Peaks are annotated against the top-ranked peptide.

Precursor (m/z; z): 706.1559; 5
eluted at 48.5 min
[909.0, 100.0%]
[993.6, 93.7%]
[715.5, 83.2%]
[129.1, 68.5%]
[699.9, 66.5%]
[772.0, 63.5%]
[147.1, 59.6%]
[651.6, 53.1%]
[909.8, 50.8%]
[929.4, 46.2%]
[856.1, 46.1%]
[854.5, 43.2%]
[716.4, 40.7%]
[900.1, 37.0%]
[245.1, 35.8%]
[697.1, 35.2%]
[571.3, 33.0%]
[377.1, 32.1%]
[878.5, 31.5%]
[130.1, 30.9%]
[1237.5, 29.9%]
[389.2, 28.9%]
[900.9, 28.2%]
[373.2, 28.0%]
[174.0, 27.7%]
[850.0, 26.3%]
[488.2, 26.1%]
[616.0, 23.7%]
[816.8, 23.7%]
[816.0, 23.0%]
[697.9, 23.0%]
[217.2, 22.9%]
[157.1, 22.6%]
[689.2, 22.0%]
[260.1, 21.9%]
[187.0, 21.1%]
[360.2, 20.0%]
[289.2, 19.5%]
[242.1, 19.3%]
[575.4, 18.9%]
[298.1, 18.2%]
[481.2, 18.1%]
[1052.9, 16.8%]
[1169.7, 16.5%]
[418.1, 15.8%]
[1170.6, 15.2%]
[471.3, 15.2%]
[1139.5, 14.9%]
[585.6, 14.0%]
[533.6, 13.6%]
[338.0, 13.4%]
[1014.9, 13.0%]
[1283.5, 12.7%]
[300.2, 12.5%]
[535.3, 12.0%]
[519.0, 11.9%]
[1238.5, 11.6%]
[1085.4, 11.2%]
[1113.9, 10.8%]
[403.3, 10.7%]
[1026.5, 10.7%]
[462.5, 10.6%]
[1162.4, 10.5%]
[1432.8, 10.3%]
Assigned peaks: y1-H2O at 129.1, y1 at 147.1, a2 at 157.1, y2-H2O at 242.1, y2 at 260.1, y3 at 373.2, b8++ at 418.1, y4-NH3 at 471.3, y4 at 488.2, b5 at 535.3, y10++ at 616.0, y11++ or b12++ at 651.6, y12++ at 715.5, y13++ at 772.0, b15++ at 816.0, y15++ at 856.1, b17-H2O++ at 900.1, b17++ at 909.0, b21++ at 1113.9, y26++ at 1432.8
Proposed peptides:
#1 LANVHQATSENHEQAADPAIQALESRQEDILK, secure
Formula: C148H240N46O54; Cleavages seen: 13 of 31

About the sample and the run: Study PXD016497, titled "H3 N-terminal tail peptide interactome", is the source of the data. The sample analysed here came from Xenopus laevis. Streptavidin beads carrying biotinylated H3.3 tail peptides incubated with interphase or mitotic egg extracts, washed, on-bead trypsin/LysC digestion, C18 StageTip desalting; RSLCnano nanoLC coupled to an Orbitrap Fusion Tribrid; Sequest HF search (Proteome Discoverer). The enzyme used for digestion was trypsin. Fragment ions were generated by HCD. Fragments were measured at unit resolution, so match them within 0.5 m/z.